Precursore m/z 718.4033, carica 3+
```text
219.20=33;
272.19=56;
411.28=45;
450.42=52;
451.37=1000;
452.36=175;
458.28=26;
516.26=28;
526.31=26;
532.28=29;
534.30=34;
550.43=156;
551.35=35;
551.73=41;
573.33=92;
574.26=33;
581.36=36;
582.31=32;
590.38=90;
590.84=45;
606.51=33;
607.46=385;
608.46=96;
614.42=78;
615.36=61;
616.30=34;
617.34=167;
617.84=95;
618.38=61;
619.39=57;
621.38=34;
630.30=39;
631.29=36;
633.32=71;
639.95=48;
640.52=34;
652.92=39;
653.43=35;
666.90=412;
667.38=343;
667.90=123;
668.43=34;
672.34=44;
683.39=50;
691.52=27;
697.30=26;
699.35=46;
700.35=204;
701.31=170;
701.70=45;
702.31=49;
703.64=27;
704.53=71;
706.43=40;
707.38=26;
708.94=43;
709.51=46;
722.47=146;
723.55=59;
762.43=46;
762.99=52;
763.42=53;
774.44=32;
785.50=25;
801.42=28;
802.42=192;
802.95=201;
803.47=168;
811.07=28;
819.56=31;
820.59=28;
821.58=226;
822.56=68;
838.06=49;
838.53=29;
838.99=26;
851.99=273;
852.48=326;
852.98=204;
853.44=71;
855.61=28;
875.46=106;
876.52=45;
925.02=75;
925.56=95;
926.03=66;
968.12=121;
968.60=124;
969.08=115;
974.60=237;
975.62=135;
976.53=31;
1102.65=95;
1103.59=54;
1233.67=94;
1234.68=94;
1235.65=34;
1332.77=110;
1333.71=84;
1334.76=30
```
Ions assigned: 451.37 = y1 | 666.90 = b12++ | 607.46 = y3 | 851.99 = b16++ | 974.60 = b9 | 821.58 = y5 | 802.42 = b15++ | 452.36 = y1 iso1 | 617.34 = b11++ | 550.43 = y2 | 722.47 = y4 | 975.62 = b9 iso1 | 1332.77 = b12 | 875.46 = b8 | 608.46 = y3 iso1 | 1102.65 = b10 | 1233.67 = b11 | 590.38 = y8++ | 1333.71 = b12 iso1 | 633.32 = b6 | 822.56 = y5 iso1 | 723.55 = y4 iso1 | 1103.59 = b10 iso1 | 639.95 = y9++ | 762.43 = b7 | 876.52 = b8 iso1 | 551.35 = y2 iso1 | 534.30 = b5 | 516.26 = b5-H2O
Peptide matches:
1) LGFSEVELVQMVVDGVK[iTRAQ8plex], probability 99%
Mods: an iTRAQ 8-plex tag on K17; Molecular formula: C90[13C]7H161N22[15N]O29S; Calculated monoisotopic mass: 2152.1756 Da; Mass error: +5.8 ppm; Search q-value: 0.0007; Source protein: Creatine kinase B-type (Ckb, Q04447); Measured neutral mass: 2152.188 Da; Stretches of unproven order: L1-E5

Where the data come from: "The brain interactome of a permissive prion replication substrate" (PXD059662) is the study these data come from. The sample was taken from Mus musculus. For digestion, trypsin was used. Precursors were fragmented using CID; instrument: Orbitrap Fusion. Expect fragment mass errors of up to 0.5 m/z.